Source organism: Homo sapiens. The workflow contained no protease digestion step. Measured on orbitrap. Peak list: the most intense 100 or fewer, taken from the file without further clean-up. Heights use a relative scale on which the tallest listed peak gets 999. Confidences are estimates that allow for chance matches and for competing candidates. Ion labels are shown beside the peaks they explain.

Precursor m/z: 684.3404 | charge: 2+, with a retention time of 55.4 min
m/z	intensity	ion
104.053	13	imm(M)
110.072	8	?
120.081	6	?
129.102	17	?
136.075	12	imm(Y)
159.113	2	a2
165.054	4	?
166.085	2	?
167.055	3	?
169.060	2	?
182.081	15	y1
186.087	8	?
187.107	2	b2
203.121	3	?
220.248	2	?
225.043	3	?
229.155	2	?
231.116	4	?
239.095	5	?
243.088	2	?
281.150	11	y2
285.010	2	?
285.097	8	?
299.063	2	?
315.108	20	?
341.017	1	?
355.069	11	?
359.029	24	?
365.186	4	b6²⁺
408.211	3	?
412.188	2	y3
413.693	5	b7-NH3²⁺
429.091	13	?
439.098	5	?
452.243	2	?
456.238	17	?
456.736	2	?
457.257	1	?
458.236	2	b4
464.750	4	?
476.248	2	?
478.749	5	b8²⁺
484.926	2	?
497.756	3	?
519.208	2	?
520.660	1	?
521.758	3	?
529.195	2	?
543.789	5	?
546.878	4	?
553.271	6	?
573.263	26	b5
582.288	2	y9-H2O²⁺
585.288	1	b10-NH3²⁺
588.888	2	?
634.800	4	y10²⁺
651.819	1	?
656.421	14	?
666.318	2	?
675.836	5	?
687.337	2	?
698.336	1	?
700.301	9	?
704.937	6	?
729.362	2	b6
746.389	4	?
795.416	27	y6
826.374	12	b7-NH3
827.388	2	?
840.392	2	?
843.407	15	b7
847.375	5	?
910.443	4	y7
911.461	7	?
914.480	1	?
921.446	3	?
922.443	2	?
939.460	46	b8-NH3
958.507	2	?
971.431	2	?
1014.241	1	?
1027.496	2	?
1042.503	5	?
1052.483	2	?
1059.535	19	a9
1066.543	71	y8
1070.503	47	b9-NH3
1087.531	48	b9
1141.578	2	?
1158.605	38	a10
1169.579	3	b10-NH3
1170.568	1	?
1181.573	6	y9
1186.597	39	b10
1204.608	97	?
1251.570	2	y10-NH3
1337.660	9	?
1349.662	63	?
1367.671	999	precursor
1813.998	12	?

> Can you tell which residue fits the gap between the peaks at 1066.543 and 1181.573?
Peak-to-peak difference 115.030; matches aspartate (D), residue mass 115.027.

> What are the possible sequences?
VSDRDRNLMVY, probability 0.99

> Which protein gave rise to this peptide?
Cleavage and polyadenylation specificity factor subunit 1 (CPSF1, Q10570), residues 1271 to 1281.